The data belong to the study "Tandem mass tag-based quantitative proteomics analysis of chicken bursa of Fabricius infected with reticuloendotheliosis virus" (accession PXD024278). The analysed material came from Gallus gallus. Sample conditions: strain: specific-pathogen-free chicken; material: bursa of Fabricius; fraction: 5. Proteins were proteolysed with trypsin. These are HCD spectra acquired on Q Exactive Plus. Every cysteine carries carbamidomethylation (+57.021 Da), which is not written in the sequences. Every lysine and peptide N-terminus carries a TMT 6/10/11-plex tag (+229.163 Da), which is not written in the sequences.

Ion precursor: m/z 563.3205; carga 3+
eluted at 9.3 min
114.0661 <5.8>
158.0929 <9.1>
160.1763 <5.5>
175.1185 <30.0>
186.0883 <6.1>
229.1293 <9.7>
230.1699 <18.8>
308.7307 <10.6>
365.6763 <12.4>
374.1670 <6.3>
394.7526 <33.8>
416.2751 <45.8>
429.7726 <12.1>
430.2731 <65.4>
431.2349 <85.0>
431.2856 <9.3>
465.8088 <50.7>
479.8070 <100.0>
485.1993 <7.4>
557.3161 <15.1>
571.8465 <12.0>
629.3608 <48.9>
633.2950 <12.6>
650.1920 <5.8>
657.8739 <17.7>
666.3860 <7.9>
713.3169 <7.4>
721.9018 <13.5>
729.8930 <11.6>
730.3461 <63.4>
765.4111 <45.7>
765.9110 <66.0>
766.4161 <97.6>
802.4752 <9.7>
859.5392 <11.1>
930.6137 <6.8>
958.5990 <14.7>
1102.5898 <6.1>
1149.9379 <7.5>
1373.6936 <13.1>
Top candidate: GKGSAVPSDGQAR
Match confidence: 99%
Could also be: -
Formula: C65[13C]8H124N20[15N]2O23; Calculated monoisotopic mass: 1686.9419 Da; Precursor error: -1.3 ppm; Bonds covered: 9 of 12; Source protein: Single-stranded DNA-binding protein 3 (SSBP3, Q98948); Position in protein: 5-17; Taxon: Gallus gallus
Fragment matches: [(158.0929, "y1-17"), (175.1185, "y1"), (186.0883, "internal GQ"), (229.1293, "y2-17"), (230.1699, "tag ion"), (365.6763, "y7^2"), (394.7526, "b4^2"), (430.2731, "b5^2"), (431.2349, "y4"), (479.8070, "b6^2"), (485.1993, "internal PSDGQ"), (557.3161, "precursor-18^3"), (571.8465, "b8^2"), (629.3608, "b9^2"), (633.2950, "y6"), (657.8739, "b10^2"), (713.3169, "y7-17"), (721.9018, "b11^2"), (730.3461, "y7"), (859.5392, "b5"), (930.6137, "a6"), (958.5990, "b6")]